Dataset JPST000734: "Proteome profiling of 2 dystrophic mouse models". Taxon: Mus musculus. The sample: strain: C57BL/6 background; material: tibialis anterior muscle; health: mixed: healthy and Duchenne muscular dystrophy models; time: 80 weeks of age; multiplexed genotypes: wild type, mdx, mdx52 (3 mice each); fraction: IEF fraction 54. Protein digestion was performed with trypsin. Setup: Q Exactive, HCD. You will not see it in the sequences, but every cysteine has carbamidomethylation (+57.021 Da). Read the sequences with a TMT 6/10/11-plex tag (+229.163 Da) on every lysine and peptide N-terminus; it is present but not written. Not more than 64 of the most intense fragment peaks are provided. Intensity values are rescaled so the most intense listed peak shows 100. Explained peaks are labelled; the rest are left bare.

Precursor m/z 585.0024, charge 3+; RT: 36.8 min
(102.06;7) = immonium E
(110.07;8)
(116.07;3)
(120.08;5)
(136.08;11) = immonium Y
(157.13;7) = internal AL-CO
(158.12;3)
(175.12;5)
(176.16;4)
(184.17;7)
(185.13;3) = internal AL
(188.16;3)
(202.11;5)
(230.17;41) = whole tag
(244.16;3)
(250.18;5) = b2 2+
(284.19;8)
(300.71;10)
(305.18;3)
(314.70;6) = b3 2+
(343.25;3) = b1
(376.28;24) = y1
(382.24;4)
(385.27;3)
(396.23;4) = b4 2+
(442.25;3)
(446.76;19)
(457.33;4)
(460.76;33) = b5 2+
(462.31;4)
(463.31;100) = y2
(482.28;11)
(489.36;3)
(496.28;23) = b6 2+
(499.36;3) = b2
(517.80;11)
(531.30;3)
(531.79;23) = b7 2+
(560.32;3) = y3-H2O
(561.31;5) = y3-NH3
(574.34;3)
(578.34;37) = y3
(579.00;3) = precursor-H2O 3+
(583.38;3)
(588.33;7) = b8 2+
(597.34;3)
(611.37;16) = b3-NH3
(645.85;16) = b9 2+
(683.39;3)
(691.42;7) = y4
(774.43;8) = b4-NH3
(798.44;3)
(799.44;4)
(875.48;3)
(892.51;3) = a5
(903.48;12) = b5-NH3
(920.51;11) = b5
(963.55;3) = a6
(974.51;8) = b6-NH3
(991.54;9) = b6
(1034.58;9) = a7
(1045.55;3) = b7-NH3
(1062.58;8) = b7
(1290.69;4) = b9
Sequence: LREYEAALN[Deamidated]SK
ID confidence: 0.99
Elemental formula: C72[13C]8H131N17[15N]2O24; Theoretical neutral mass: 1751.9823 Da; Precursor mass error: +1.7 ppm; Intensity explained: 75%; Bond coverage: 10 of 10; Source protein: Lamin-B1 (Lmnb1, P14733); Location: 136-146; Observed mass: 1751.985 Da